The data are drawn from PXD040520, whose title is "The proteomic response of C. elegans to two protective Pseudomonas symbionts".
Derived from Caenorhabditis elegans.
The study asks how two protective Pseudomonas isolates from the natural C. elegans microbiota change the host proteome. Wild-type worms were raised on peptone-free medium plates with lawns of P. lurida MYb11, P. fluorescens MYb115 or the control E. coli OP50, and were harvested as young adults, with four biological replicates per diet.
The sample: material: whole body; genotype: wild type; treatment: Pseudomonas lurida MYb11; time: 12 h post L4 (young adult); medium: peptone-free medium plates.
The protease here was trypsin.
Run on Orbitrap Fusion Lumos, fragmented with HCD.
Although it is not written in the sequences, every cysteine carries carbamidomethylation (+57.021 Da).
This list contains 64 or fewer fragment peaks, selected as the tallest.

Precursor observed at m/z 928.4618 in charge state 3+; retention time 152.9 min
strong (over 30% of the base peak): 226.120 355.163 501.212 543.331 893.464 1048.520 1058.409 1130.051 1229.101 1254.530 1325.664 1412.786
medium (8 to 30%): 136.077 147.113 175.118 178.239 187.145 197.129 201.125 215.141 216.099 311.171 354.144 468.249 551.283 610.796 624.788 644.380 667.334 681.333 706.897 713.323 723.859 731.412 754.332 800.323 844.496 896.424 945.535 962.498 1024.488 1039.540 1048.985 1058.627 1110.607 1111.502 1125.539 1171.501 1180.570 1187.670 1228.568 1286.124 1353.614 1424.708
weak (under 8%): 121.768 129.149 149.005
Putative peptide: DTHFPSDEELTVPQEITLSTPWLK, probability 0.99
Modifications: none
Elemental formula: C126H191N29O42
Calculated mass: 2782.3701 Da
Error: -2.4 ppm
Share of listed intensity explained: 49%
Bond coverage: 14 of 23
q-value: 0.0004
Source protein: NADH dehydrogenase [ubiquinone] 1 alpha subcomplex subunit 8 (ndua-8, Q9BL03)
Annotation:
ion	m/z
y1 +K	147.113
y4 +PWL	543.331
y5 +T	644.380
y6 +S	731.412
y7 +L	844.496
y8 +T	945.535
y9 +I	1058.627
y10 +E	1187.670
y12 +PQ	1412.786
y12++	706.897
b3 +DTH	354.144
b4 +F	501.212
b7 +PSD	800.323
b9 +EE	1058.409
b10 +L	1171.501
b11-H2O	1254.530
b12-H2O	1353.614
int. LT-CO	187.145
int. VP	197.129
int. TV	201.125
int. LT	215.141
int. PQ	226.120
int. PQE	355.163
int. PQEI	468.249